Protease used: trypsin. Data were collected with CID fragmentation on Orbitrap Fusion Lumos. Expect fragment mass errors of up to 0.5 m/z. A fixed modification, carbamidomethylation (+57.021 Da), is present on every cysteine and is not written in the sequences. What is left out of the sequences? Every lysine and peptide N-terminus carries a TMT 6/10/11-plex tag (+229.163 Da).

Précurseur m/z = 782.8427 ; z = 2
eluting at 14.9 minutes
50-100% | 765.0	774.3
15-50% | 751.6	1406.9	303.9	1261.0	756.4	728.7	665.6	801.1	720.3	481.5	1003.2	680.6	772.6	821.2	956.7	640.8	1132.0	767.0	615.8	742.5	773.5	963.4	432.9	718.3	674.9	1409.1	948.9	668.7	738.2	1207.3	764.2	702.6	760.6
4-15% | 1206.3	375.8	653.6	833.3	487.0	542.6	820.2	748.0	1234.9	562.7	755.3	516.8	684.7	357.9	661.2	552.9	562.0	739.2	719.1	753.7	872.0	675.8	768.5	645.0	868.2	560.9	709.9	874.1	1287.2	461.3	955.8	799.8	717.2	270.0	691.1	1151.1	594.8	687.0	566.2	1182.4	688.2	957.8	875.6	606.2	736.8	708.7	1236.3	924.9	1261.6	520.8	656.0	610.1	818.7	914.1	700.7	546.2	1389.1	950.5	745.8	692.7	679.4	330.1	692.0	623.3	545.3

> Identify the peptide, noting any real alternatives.
- QEEEEEEEER (confident, 98%)

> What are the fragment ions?
m/z 303.9: y_2
m/z 330.1: a_1
m/z 357.9: b_1
m/z 432.9: y_3
m/z 487.0: b_2
m/z 562.0: y_4
m/z 691.1: y_5
m/z 717.2: a_4
m/z 820.2: y_6
m/z 874.1: b_5
m/z 1003.2: b_6
m/z 1207.3: y_9

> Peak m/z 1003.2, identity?
m/z: 1003.2 | Ion: b_6 | Description: the first 6 residues (QEEEEE), charge 1+